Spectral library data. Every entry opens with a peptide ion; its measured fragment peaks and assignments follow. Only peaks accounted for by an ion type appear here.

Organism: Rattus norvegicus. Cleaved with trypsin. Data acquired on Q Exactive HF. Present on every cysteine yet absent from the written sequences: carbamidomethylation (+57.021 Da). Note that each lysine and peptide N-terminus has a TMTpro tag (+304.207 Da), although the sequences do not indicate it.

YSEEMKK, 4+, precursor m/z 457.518
136.076|15 imm Y
305.214|100 tag ion
440.282|32 a1+
451.319|95 y1+
468.277|55 b1+
537.299|34 b2-H2O+
555.309|37 b2+
656.357|17 a3+
684.352|47 b3+
785.400|14 a4+
813.395|35 b4+
883.621|33 y2+
1014.661|21 y3+
Probability: 0.99